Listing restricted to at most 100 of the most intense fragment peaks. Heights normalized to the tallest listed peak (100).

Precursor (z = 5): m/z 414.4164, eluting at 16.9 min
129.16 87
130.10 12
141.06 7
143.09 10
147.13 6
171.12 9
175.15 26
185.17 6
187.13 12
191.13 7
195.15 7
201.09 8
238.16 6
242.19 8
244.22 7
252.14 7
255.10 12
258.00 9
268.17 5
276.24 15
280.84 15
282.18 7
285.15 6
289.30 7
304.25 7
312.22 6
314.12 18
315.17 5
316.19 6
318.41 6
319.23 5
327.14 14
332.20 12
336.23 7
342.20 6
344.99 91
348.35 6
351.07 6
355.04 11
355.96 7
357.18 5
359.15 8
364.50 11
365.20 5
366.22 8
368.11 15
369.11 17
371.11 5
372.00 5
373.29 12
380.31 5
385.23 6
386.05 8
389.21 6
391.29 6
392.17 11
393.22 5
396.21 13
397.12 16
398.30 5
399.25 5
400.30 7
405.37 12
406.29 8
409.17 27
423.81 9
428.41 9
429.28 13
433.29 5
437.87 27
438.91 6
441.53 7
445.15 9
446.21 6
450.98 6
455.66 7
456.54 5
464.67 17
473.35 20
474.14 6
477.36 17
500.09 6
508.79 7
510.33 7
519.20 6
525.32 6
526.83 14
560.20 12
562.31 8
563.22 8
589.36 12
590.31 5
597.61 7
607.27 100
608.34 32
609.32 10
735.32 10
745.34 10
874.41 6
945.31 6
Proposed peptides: {"GHHLDQGEAAVAFKPTPHR": "99%"}
Modified residues: none | Error: +2.8 ppm | Intensity explained: 42% | Bond coverage: 16 of 18 | Order taken from the database: G1-H2, A12-F13
Explained peaks: 175.15: y1; 195.15: b2; 280.84: b5 2+; 312.22: y2; 314.12: b3-H2O; 332.20: b3; 344.99: b6 2+; 373.29: b7 2+; 392.17: y3-NH3; 409.17: y3; 437.87: b8 2+; 445.15: b4; 473.35: b9 2+; 477.36: y8 2+; 510.33: y4; 526.83: y9 2+; 560.20: b5; 562.31: y10 2+; 607.27: y5; 608.34: y5 isotope; 735.32: y6; 745.34: b7; 874.41: b8; 945.31: b9

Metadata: The sample material stems from Sus scrofa domesticus. Sample details: strain: Duroc; material: seminal plasma extracellular vesicles; method: nano-LC C18, Orbitrap Fusion Lumos, positive mode, data-dependent acquisition. The protease used was trypsin. Tandem mass spectra were obtained by HCD. MS2 resolution: low (0.5 m/z tolerance).